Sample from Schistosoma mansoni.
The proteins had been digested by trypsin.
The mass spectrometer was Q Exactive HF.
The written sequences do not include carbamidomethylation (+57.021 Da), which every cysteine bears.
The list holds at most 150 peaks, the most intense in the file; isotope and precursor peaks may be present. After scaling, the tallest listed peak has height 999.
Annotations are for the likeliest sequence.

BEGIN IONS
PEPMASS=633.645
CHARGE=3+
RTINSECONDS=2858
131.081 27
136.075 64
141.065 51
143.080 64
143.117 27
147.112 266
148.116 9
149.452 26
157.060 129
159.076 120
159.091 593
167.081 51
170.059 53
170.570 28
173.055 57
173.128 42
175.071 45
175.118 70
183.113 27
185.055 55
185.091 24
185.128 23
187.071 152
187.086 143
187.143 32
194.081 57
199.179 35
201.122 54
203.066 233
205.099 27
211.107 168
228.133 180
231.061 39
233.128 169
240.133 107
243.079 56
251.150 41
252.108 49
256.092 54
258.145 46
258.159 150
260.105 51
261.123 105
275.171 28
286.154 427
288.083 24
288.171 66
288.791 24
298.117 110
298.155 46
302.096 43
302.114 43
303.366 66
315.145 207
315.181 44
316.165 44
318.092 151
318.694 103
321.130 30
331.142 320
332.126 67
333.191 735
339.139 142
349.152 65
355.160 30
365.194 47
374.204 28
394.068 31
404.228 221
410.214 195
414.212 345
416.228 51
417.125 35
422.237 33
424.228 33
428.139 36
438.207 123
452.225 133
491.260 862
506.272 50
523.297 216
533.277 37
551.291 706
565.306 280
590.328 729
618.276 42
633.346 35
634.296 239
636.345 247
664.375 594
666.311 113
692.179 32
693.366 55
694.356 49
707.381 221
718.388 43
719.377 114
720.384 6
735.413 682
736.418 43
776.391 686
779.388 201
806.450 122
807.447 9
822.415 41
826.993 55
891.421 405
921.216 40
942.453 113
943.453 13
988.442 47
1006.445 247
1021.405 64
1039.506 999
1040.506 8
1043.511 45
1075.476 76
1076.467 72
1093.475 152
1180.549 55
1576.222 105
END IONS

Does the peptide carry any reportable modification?
No modification to report.

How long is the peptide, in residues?
18 residues in total.

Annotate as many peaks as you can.
147.11 -> y(1) +K, 333.19 -> y(2) +W, 404.23 -> y(3) +A, 491.26 -> y(4) +S, 590.33 -> y(5) +V, 719.38 -> y(6) +E, 776.39 -> y(7) +G, 891.42 -> y(8) +D, 1006.45 -> y(9) +D, 1093.48 -> y(10) +S, 618.28 -> y(12)²⁺ +AA, 438.21 -> b(4), 551.29 -> b(5) +L, 664.38 -> b(6) +L, 735.41 -> b(7) +A, 806.45 -> b(8) +A, 1180.55 -> b(12), 315.18 -> y(2)-H2O, 316.17 -> y(2)-NH3, 988.44 -> y(9)-H2O, 1075.48 -> y(10)-H2O, 666.31 -> y(13)-NH3²⁺, 533.28 -> b(5)-H2O, 718.39 -> b(7)-NH3, 410.21 -> a(4), 523.30 -> a(5), 131.08 -> internal AS-CO, 141.07 -> internal AS-H2O, 143.08 -> internal AA, 159.08 -> internal AS, 173.06 -> internal DG, 175.07 -> internal SD-CO, 185.06 -> internal SD-H2O, 185.13 -> internal LA, 187.07 -> internal GE, 203.07 -> internal SD, 231.06 -> internal DD, 240.13 -> internal VSA-H2O, 251.15 -> internal HL, 252.11 -> internal NH, 258.15 -> internal VSA, 288.08 -> internal DDG, 302.10 -> internal DGE, 318.09 -> internal SDD, 321.13 -> internal SNH-H2O, 339.14 -> internal SNH, 365.19 -> internal NHL, 417.13 -> internal DDGE, 452.23 -> internal SNHL, 159.09 -> imm. W, 148.12 -> y(1) 13C, 720.38 -> y(6) 13C, 736.42 -> b(7) 13C, 807.45 -> b(8) 13C

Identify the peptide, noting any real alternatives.
* VSNHLLAASDDGEVSAWK (0.99)
Probable co-eluting peptide: VQPYLDEFQK [z=2] - 228.13 -> b(2), 275.17 -> y(2), 422.24 -> y(3), 779.39 -> y(6), 942.45 -> y(7), 1039.51 -> y(8)